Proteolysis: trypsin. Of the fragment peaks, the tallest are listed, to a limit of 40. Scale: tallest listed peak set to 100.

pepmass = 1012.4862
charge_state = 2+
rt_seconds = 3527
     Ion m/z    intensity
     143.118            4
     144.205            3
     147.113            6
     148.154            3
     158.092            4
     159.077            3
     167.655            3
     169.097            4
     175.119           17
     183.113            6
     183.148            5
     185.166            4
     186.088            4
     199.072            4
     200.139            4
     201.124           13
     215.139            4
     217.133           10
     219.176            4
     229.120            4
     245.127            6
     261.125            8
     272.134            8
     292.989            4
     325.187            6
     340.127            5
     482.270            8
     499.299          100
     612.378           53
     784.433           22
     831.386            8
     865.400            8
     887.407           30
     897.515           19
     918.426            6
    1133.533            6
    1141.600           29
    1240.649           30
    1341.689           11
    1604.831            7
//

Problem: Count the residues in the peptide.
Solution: Its length is 18 residues.

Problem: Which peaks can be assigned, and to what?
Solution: 175.119 y1 +R; 499.299 y4 +PIN; 612.378 y5 +I; 784.433 y7 +GD; 897.515 y8 +L; 1141.600 y10 +ED; 1240.649 y11 +V; 1341.689 y12 +T; 201.124 b2 +LS; 158.092 y1-NH3; 272.134 y2-NH3; 482.270 y4-NH3; 183.113 b2-H2O; 229.120 internal-VE; 325.187 internal-PIN

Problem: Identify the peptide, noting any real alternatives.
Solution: LSDM[Oxidation]GYTVEDLGDIPINR
Certainty: 99%
Other candidates: none

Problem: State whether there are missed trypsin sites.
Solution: Missed cleavages: none.

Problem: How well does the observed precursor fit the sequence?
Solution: Referenced to the computed m/z of 1012.4857, the error is +0.5 ppm.

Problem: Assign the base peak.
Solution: m/z 499.299 is due to y4, that is, the last 4 residues (PINR), charge 1+.

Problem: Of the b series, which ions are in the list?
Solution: b2.